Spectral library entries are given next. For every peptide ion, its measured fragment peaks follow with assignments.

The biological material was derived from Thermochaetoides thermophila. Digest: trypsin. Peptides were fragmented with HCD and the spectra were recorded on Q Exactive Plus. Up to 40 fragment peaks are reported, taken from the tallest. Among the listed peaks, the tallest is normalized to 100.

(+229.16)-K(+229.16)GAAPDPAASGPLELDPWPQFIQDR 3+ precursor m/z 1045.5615
#1 173.464 (14)
#2 175.118 (10) [y1]
#3 230.170 (11) [tag ion]
#4 248.180 (8)
#5 276.166 (18)
#6 340.185 (6) [internal PLE]
#7 393.764 (10) [b4++]
#8 499.304 (8)
#9 499.804 (87) [b6++]
#10 583.849 (24) [b8++]
#11 619.368 (23) [b9++]
#12 648.365 (16)
#13 653.877 (7) [b10-H2O++]
#14 662.883 (13) [b10++]
#15 682.388 (12) [b11-H2O++]
#16 691.394 (27) [b11++]
#17 715.485 (10) [b3]
#18 746.851 (7)
#19 747.355 (9)
#20 755.857 (10)
#21 756.359 (10)
#22 782.463 (9)
#23 786.522 (21) [b4]
#24 796.463 (14) [b13++]
#25 812.401 (10)
#26 812.901 (12)
#27 847.917 (13)
#28 848.419 (18)
#29 860.983 (20) [b14++]
#30 903.466 (50) [y7]
#31 975.040 (16) [b16++]
#32 998.601 (50) [b6]
#33 1166.690 (7) [b8]
#34 1186.597 (100) [y9]
#35 1237.722 (8) [b9]
#36 1254.573 (11)
#37 1301.625 (13) [y10]
#38 1325.613 (9)
#39 1381.784 (7) [b11]
#40 1414.706 (10) [y11]
Assignment confidence: 0.99

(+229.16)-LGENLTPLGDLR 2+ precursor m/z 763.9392
#1 158.092 (2) [y1-NH3]
#2 173.468 (9)
#3 175.118 (14) [y1]
#4 230.170 (21) [tag ion]
#5 271.176 (5) [y2-NH3]
#6 288.202 (100) [y2]
#7 315.258 (8) [a1]
#8 343.253 (11) [b1]
#9 383.191 (6) [internal PLGD]
#10 400.275 (4) [b2]
#11 443.224 (3) [y4-NH3]
#12 501.320 (3) [a3]
#13 529.317 (9) [b3]
#14 643.360 (14) [b4]
#15 653.361 (6) [y6-NH3]
#16 670.387 (9) [y6]
#17 728.452 (7) [a5]
#18 741.926 (7)
#19 754.934 (5) [prec-H2O++]
#20 755.431 (9) [prec-NH3++]
#21 756.443 (17) [b5]
#22 771.435 (4) [y7]
#23 813.462 (5)
#24 829.497 (5) [a6]
#25 839.482 (4) [b6-H2O]
#26 857.491 (34) [b6]
#27 884.522 (3) [y8]
#28 998.561 (7) [y9]
#29 1067.631 (4) [b8]
#30 1127.605 (3) [y10]
#31 1184.624 (17) [y11]
#32 1222.654 (3) [b10-NH3]
#33 1239.676 (48) [b10]
#34 1297.710 (6)
#35 1325.727 (2)
#36 1351.721 (3)
#37 1352.743 (5)
#38 1354.741 (3)
#39 1368.746 (8)
#40 1369.744 (25)
Assignment confidence: 0.99

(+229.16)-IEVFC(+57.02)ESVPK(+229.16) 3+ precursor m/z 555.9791
#1 102.055 (2) [imm E]
#2 120.081 (10) [imm F]
#3 133.043 (10) [imm C(cam)]
#4 181.060 (2)
#5 199.071 (4)
#6 230.170 (7) [tag ion]
#7 237.167 (17) [y2++]
#8 248.180 (1)
#9 290.080 (3) [internal C(+57.02)E]
#10 308.106 (2) [internal FC(+57.02)]
#11 343.253 (2) [b1]
#12 359.101 (11)
#13 359.720 (3)
#14 376.275 (14) [y1]
#15 394.230 (2)
#16 444.300 (4) [a2]
#17 472.296 (9) [b2]
#18 472.327 (3)
#19 473.327 (100) [y2]
#20 492.619 (2)
#21 523.343 (2)
#22 543.369 (2) [a3]
#23 570.365 (2)
#24 571.364 (31) [b3]
#25 627.392 (2)
#26 659.429 (4) [y4]
#27 686.427 (4)
#28 690.444 (3)
#29 717.432 (2)
#30 718.433 (41) [b4]
#31 738.425 (9)
#32 757.465 (2)
#33 787.455 (8)
#34 802.944 (2)
#35 850.467 (3) [a5]
#36 878.464 (10) [b5]
#37 1007.506 (7) [b6]
#38 1066.542 (2) [a7]
#39 1076.526 (24) [b7-H2O]
#40 1094.536 (9) [b7]
Assignment confidence: 0.99

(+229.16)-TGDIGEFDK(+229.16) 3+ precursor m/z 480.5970
#1 102.055 (9) [imm E]
#2 120.081 (55) [imm F]
#3 170.045 (4)
#4 187.071 (9) [internal GE]
#5 230.170 (28) [tag ion]
#6 231.112 (7)
#7 235.107 (3) [internal FD-CO]
#8 248.180 (3)
#9 263.102 (3) [internal FD]
#10 315.258 (3)
#11 343.253 (4)
#12 358.228 (5)
#13 376.275 (60) [y1]
#14 425.757 (42)
#15 431.282 (3)
#16 477.323 (10)
#17 482.297 (5)
#18 491.301 (72) [y2]
#19 502.261 (4)
#20 503.265 (100) [b3]
#21 541.828 (5)
#22 549.333 (14)
#23 588.355 (4) [a4]
#24 590.407 (18)
#25 605.876 (9)
#26 616.349 (20) [b4]
#27 632.884 (3)
#28 634.387 (4)
#29 638.371 (40) [y3]
#30 641.394 (17)
#31 641.893 (52)
#32 643.398 (43)
#33 667.361 (8)
#34 673.371 (48) [b5]
#35 693.380 (4)
#36 767.414 (4) [y4]
#37 774.419 (19) [a6]
#38 802.414 (35) [b6]
#39 1125.650 (4)
#40 1131.668 (3)
Assignment confidence: 0.99

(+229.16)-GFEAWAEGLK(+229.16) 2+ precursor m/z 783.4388
#1 110.071 (29)
#2 120.080 (20) [imm F]
#3 159.091 (18) [imm W]
#4 173.470 (24)
#5 230.170 (100) [tag ion]
#6 248.180 (71)
#7 287.191 (16) [b1]
#8 376.275 (90) [y1]
#9 434.259 (15) [b2]
#10 489.359 (21) [y2]
#11 535.306 (17) [a3]
#12 546.380 (83) [y3]
#13 563.301 (60) [b3]
#14 607.365 (31)
#15 617.417 (20)
#16 634.339 (57) [b4]
#17 675.423 (31) [y4]
#18 685.374 (24)
#19 685.708 (23)
#20 720.448 (29)
#21 732.447 (15)
#22 746.460 (54) [y5]
#23 774.434 (20) [prec-H2O++]
#24 792.420 (34) [a5]
#25 820.418 (44) [b5]
#26 833.494 (15)
#27 851.981 (32)
#28 891.455 (34) [b6]
#29 921.007 (15)
#30 932.539 (38) [y6]
#31 1003.579 (35) [y7]
#32 1020.498 (39) [b7]
#33 1077.515 (22) [b8]
#34 1132.618 (14) [y8]
#35 1190.600 (20) [b9]
#36 1336.710 (14)
#37 1407.744 (18)
#38 1408.744 (55)
#39 1409.749 (56)
#40 1411.753 (75)
Assignment confidence: 0.99

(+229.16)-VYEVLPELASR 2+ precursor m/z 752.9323
#1 149.554 (17)
#2 149.561 (11)
#3 173.467 (9)
#4 175.118 (25) [y1]
#5 227.102 (13) [internal PE]
#6 230.170 (60) [tag ion]
#7 248.180 (9)
#8 301.243 (31) [a1]
#9 329.238 (42) [b1]
#10 340.186 (9) [internal LPE]
#11 376.275 (26)
#12 446.271 (25) [y4]
#13 492.300 (16) [b2]
#14 505.317 (19)
#15 617.821 (9)
#16 618.401 (18)
#17 621.343 (40) [b3]
#18 655.341 (9) [y6-NH3]
#19 672.366 (30) [y6]
#20 689.438 (18)
#21 719.427 (10)
#22 720.413 (48) [b4]
#23 743.925 (18) [prec-H2O++]
#24 785.451 (21) [y7]
#25 817.497 (10)
#26 818.503 (12)
#27 833.496 (75) [b5]
#28 848.471 (11)
#29 849.472 (12)
#30 884.518 (23) [y8]
#31 906.497 (9)
#32 1013.561 (24) [y9]
#33 1059.591 (27) [b7]
#34 1176.624 (86) [y10]
#35 1275.691 (18)
#36 1332.711 (9)
#37 1347.738 (10)
#38 1348.735 (18)
#39 1349.739 (60)
#40 1350.737 (100)
Assignment confidence: 0.99